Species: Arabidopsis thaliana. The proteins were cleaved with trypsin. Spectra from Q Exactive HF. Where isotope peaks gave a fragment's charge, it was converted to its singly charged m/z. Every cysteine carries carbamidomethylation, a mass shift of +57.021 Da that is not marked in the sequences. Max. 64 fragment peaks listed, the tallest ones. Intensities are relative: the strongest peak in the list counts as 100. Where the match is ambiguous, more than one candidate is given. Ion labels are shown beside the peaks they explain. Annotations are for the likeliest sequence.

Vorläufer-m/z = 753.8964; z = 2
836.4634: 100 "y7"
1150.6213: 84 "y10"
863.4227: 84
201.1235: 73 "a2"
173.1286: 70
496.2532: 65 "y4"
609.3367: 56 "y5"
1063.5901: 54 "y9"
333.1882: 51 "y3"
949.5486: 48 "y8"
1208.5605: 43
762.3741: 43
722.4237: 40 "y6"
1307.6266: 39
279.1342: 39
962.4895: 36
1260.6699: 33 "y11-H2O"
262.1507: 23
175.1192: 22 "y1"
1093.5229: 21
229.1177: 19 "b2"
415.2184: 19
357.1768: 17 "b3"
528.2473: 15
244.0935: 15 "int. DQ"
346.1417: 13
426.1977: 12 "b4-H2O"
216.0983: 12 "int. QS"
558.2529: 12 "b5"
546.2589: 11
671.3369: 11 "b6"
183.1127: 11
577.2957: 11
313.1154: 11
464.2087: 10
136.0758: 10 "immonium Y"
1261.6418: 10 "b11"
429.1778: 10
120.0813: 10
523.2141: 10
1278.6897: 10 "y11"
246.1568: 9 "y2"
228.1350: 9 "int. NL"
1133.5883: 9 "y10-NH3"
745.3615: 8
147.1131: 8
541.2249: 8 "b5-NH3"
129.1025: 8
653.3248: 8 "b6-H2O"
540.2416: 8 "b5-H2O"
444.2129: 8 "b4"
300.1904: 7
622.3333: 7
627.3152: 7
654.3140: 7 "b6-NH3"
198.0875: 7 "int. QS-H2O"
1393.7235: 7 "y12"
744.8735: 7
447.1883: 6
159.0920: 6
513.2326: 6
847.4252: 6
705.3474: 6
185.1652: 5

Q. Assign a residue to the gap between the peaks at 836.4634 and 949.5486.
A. For a gap of 113.0852, the match is leucine or isoleucine (L/I), with residue mass 113.0841.

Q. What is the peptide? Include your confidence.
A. LDQSNLNLLYSAR
Estimated probability: 0.99
Other candidates: none

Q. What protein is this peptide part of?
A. Glucose-6-phosphate 1-dehydrogenase 3, chloroplastic (G6PD3, Q8L743), residues 505 to 517 (not unique: other genes encoding it, 1).

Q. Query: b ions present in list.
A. b2, b3, b4, b5, b6 and b11.

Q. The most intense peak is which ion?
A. That's y7 at m/z 836.4634, in other words the last 7 residues (NLLYSAR), charge 1+.

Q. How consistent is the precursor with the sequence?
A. Calc. m/z 753.8992, error -3.7 ppm.